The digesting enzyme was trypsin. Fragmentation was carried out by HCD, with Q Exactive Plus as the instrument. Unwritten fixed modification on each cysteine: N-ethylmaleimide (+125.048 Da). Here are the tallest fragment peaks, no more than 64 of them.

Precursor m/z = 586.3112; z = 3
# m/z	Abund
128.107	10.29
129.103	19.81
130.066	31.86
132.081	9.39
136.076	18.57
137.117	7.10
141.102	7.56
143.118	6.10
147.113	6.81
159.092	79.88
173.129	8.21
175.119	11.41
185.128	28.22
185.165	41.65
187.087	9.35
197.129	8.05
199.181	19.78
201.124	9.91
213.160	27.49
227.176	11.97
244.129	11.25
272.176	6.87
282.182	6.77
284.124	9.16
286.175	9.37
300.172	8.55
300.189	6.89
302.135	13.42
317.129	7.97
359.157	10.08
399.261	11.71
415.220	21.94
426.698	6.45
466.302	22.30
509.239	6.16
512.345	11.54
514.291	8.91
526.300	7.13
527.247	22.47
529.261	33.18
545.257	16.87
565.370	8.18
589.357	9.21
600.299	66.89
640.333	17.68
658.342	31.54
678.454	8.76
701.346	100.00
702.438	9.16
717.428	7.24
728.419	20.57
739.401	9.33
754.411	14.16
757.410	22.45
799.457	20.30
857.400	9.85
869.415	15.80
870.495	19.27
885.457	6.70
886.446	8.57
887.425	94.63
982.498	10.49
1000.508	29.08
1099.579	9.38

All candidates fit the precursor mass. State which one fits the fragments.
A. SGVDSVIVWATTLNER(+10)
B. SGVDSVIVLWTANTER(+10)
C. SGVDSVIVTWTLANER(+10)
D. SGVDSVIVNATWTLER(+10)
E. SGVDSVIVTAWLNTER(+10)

Selected: B, SGVDSVIVLWTANTER(+10). In terms of matched b and y ions, the counts are 8 for A, 14 for B, 8 for C, 8 for D and 10 for E.

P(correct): 0.99
Annotation: y1 = 185.128, y3 = 415.220, y4 = 529.261, y5 = 600.299, y6 = 701.346, y7 = 887.425, y8 = 1000.508, y9 = 1099.579, b3 = 244.129, b4 = 359.157, b6 = 545.257, b7 = 658.342, b8 = 757.410, b9 = 870.495, y7-H2O = 869.415, y8-H2O = 982.498, b6-H2O = 527.247, b7-H2O = 640.333, b8-H2O = 739.401, internal VI-CO = 185.165, internal VI = 213.160, internal LW-CO = 272.176, internal VDS-H2O = 284.124, internal LW = 300.172, internal VDS = 302.135, internal SVIV = 399.261, imm W = 159.092